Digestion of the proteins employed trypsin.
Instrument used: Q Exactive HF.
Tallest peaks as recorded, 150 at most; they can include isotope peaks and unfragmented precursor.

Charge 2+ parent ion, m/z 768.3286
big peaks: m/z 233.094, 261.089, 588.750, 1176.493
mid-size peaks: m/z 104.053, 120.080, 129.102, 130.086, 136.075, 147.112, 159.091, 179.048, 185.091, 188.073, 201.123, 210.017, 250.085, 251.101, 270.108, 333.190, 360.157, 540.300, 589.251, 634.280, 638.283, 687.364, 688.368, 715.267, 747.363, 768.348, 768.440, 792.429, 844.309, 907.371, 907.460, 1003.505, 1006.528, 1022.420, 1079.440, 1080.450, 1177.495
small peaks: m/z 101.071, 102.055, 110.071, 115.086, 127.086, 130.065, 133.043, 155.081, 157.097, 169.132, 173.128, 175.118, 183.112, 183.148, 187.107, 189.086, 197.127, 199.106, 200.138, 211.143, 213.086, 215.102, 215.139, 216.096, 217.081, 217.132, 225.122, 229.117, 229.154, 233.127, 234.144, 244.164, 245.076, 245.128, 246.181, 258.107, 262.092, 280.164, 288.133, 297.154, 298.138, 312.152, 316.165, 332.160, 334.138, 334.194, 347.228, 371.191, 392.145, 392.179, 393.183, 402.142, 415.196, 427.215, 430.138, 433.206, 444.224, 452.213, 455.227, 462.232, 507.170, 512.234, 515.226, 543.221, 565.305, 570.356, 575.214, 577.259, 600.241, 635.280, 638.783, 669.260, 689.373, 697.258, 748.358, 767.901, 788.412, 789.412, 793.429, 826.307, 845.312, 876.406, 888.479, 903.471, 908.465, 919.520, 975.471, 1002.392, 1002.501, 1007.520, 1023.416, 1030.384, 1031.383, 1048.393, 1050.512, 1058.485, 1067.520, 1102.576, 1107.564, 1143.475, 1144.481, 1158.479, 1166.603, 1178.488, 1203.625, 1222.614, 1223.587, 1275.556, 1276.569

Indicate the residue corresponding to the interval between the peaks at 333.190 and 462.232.
The residue matching the gap of 129.042 is glutamate (E), residue mass 129.043.

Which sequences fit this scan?
MEVPGDC[+57.0215]LGDEWK (0.99)

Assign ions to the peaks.
147.112 y1; 333.190 y2; 462.232 y3; 577.259 y4; 634.280 y5; 747.363 y6; 1022.420 y8; 1079.440 y9; 1176.493 y10; 588.750 y10++; 1275.556 y11; 638.283 y11++; 261.089 b2; 360.157 b3; 129.102 y1-H2O; 130.086 y1-NH3; 316.165 y2-NH3; 444.224 y3-H2O; 1158.479 y10-H2O; 233.094 a2; 332.160 a3; 127.086 internal-PG-CO; 155.081 internal-PG; 169.132 internal-VP-CO; 197.127 internal-VP; 201.123 internal-EV-CO; 217.081 internal-DE-CO; 229.117 internal-EV; 245.076 internal-DE; 270.108 internal-PGD; 430.138 internal-PGDC[+57.0215]; 543.221 internal-PGDC[+57.0215]L; 600.241 internal-PGDC[+57.0215]LG; 102.055 immonium E; 104.053 immonium M; 133.043 immonium C(cam); 159.091 immonium W; 262.092 b2 M+1; 334.194 y2 M+1; 589.251 y10++ M+1; 635.280 y5 M+1; 638.783 y11++ M+1; 1023.416 y8 M+1; 1080.450 y9 M+1; 1177.495 y10 M+1; 1276.569 y11 M+1